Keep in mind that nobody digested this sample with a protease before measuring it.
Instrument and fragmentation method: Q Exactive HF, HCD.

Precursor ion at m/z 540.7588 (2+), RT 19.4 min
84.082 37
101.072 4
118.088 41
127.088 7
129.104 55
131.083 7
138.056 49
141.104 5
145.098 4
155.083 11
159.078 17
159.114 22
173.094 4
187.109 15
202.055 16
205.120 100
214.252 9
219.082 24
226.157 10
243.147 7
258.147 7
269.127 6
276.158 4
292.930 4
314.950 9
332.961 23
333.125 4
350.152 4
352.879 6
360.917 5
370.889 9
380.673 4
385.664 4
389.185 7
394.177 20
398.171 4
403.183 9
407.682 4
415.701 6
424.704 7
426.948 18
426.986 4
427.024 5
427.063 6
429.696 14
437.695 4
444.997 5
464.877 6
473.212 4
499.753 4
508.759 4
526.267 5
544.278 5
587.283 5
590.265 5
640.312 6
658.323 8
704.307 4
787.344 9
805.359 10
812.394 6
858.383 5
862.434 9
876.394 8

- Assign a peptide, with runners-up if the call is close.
  AM[Oxidation]NKEGGTASV - 0.99

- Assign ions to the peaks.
  immonium K-NH3: 84.082
y1+: 118.088
b2-CH4SO+: 155.083
y2-H2O+: 187.109
y2+: 205.120
b2+: 219.082
y3-H2O+: 258.147
b3-CH4SO+: 269.127
y3+: 276.158
b3+: 333.125
b8-H2O++: 394.177
b8++: 403.183
b9-H2O++: 429.696
b10-H2O++: 473.212
precursor-CH4SO++: 508.759
b5-CH4SO+: 526.267
b5+: 590.265
b7-CH4SO+: 640.312
b7+: 704.307
b8-H2O+: 787.344
b8+: 805.359
b9-CH4SO+: 812.394
b9-H2O+: 858.383
y9+: 862.434
b9+: 876.394